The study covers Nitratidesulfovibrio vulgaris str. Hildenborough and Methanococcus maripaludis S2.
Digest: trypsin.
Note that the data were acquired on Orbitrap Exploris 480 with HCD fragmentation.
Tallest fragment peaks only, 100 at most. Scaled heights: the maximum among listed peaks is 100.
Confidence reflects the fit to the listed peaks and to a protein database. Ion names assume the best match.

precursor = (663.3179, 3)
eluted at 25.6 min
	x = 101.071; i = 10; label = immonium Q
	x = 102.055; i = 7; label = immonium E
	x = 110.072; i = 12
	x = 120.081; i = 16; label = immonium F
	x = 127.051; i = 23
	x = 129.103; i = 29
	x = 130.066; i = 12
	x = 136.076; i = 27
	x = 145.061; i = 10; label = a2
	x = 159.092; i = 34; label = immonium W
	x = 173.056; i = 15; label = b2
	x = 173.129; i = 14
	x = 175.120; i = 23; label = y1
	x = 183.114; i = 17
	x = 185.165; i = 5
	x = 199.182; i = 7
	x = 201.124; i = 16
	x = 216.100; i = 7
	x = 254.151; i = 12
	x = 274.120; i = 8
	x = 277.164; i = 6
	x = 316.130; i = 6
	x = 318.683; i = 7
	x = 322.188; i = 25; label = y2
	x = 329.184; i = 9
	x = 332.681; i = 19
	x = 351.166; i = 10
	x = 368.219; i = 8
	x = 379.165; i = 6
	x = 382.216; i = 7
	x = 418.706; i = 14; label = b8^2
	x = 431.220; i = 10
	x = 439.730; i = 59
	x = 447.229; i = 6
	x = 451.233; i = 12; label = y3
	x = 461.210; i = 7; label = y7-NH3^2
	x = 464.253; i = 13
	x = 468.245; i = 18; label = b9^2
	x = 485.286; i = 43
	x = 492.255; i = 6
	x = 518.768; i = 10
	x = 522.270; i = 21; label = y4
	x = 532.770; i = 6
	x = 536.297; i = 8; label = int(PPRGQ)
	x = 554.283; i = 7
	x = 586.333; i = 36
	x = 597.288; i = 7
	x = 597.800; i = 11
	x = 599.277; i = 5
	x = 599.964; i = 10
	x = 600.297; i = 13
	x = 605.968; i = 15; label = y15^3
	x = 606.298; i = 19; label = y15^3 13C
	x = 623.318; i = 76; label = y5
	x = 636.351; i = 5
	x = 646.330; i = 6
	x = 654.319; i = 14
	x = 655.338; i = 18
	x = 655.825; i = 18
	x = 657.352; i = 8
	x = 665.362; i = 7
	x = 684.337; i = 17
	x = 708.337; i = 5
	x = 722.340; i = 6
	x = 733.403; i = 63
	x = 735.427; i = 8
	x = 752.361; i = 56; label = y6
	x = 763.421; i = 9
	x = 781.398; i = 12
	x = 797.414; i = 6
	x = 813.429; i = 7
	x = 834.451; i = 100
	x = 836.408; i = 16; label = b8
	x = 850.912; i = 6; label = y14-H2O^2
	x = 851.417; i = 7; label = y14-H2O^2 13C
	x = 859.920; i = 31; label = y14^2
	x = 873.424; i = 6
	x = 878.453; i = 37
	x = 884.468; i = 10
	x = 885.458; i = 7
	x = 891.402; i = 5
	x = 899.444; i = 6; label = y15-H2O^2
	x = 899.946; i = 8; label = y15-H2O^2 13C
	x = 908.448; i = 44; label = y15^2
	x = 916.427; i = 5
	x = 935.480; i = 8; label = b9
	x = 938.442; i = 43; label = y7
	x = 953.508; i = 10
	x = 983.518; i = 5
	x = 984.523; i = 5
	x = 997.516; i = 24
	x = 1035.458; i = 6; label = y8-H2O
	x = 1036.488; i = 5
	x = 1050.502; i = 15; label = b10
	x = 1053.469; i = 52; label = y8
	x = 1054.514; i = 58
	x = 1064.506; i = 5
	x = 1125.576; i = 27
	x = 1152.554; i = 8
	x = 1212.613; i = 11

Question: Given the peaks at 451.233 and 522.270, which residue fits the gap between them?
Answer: Gap 71.037: alanine (A), residue mass 71.037.

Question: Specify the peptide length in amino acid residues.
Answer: The peptide has 17 residues.

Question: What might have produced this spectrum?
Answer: GDPPRGQQVDWETAEFR [99%]
Probable co-eluting peptide: LSAGYTFTPNVR, 2+, precursor 663.35. Ions: b2 201.124, b4 329.184, y4 485.286, y5 586.333, y6 733.403, y7 834.451, y8 997.516, y10 1125.576, y11 1212.613